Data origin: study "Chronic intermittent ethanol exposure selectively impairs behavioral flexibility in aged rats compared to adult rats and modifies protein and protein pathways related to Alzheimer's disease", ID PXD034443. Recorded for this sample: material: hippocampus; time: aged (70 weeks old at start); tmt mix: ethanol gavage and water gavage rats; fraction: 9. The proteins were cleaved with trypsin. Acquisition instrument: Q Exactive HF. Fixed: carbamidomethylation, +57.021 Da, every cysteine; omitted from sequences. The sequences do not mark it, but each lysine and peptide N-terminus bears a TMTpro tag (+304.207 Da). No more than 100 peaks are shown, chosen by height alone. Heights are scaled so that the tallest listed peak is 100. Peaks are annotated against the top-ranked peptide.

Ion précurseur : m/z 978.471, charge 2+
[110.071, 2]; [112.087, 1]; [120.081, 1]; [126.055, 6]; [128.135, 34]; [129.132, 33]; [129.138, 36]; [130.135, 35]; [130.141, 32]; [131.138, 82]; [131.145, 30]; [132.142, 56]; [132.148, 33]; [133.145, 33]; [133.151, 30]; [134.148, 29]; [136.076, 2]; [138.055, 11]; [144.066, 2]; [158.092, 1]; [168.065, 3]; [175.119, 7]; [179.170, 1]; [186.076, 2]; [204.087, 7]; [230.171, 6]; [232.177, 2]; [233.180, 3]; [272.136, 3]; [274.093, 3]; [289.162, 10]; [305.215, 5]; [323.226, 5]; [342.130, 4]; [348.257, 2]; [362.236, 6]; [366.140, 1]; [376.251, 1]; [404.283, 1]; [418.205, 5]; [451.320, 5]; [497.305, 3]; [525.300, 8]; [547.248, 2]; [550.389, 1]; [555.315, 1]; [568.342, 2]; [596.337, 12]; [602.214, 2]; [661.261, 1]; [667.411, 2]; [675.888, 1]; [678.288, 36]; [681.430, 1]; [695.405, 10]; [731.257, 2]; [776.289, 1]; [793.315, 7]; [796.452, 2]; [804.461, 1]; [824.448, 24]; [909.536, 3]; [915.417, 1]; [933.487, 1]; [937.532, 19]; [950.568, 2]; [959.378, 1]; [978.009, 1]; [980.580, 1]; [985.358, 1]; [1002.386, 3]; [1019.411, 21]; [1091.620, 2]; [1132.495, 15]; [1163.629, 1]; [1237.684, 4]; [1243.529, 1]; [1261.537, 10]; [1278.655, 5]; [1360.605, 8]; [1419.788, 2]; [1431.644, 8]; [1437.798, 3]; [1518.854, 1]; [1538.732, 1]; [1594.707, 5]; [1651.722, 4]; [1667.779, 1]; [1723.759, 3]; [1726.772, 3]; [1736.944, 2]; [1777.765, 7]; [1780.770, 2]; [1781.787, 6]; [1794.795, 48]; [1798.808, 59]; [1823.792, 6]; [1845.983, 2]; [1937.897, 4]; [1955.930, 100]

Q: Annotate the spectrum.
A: 175.119: y1 +R; 289.162: y2 +N; 418.205: y3 +E; 547.248: y4 +E; 678.288: y5 +M; 793.315: y6 +D; 1019.411: y8 +PE; 1132.495: y9 +L; 1261.537: y10 +E; 1360.605: y11 +V; 1431.644: y12 +A; 1594.707: y13 +Y; 362.236: b1 +G; 525.300: b2 +Y; 596.337: b3 +A; 695.405: b4 +V; 824.448: b5 +E; 937.532: b6 +L; 1163.629: b8 +PE; 1278.655: b9 +D; 1538.732: b11 +ME; 1667.779: b12 +E; 158.092: y1-NH3; 272.136: y2-NH3; 661.261: y5-NH3; 776.289: y6-NH3; 1002.386: y8-NH3; 1243.529: y10-H2O; 497.305: a2; 568.342: a3; 667.411: a4; 796.452: a5; 909.536: a6; 1955.930: precursor; 342.130: internal PED; 602.214: internal PEDME; 731.257: internal PEDMEE; 112.087: imm(R-NH3); 136.076: imm(Y); 305.215: whole tag; 128.135: reporter ion; 129.132: reporter ion; 129.138: reporter ion; 130.135: reporter ion; 130.141: reporter ion; 131.138: reporter ion; 131.145: reporter ion; 132.142: reporter ion; 132.148: reporter ion; 133.145: reporter ion; 133.151: reporter ion; 134.148: reporter ion

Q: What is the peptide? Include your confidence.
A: GYAVELPEDMEENR
Est. probability: 99%